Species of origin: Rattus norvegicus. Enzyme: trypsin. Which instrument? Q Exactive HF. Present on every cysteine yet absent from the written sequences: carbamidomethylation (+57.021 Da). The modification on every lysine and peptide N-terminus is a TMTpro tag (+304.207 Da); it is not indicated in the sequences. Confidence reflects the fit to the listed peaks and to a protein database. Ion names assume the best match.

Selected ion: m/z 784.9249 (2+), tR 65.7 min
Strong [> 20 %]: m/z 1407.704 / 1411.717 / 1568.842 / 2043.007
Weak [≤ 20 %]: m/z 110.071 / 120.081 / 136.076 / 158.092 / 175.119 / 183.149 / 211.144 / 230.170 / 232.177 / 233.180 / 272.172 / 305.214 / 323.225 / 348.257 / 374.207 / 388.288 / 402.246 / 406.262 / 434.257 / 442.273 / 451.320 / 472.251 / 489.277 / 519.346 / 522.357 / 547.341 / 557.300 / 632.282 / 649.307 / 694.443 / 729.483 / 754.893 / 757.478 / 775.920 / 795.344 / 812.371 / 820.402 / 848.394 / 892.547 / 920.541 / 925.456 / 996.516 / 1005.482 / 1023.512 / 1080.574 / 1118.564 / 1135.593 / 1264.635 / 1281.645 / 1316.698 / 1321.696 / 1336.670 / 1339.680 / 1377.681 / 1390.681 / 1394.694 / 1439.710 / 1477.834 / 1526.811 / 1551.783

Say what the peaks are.
1568.842 (p), 1135.593 (y10), 434.257 (b1), 547.341 (b2), 175.119 (y1), 757.478 (b4), 1005.482 (y9-NH3), 920.541 (b5), 305.214 (intact tag), 136.076 (Y immonium), 812.371 (y7), 406.262 (a1), 519.346 (a2), 489.277 (y5), 649.307 (y6), 158.092 (y1-NH3), 1281.645 (b9), 925.456 (y8), 632.282 (y6-NH3), 402.246 (y4), 1118.564 (y10-NH3), 729.483 (a4), 374.207 (int(PLY)), 892.547 (a5), 775.920 (p-H2O 2+), 795.344 (y7-NH3), 472.251 (y5-NH3), 1080.574 (b6)

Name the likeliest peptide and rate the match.
ELPLYCSGGLR
Reliability: 99%